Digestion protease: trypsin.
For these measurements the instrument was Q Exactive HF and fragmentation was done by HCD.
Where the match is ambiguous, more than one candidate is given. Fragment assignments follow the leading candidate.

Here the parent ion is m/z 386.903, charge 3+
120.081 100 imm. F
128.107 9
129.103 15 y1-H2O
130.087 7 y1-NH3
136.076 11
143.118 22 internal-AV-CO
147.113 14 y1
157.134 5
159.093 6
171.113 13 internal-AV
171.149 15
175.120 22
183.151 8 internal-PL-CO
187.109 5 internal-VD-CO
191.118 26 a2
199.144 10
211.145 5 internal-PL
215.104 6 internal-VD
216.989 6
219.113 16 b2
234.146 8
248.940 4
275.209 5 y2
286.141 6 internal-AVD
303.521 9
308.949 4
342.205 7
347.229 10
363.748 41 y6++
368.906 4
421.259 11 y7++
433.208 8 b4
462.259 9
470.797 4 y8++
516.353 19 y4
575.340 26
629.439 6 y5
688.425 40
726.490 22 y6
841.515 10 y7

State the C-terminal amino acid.
Lysine, symbol K.

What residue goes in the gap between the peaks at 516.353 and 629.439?
The separation is 113.086, consistent with leucine or isoleucine (L/I) at residue mass 113.084.

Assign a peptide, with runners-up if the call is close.
FAVDPLLQKK
ID confidence: 0.90
Also possible: FAVDPILQKK [0.05]

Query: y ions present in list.
y1, y2, y4, y5, y6, y7 and y8.

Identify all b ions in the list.
b2 and b4.

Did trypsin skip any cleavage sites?
1 missed, following K9.

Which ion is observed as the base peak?
The peak at m/z 120.081 belongs to imm. F, i.e. the immonium ion of phenylalanine.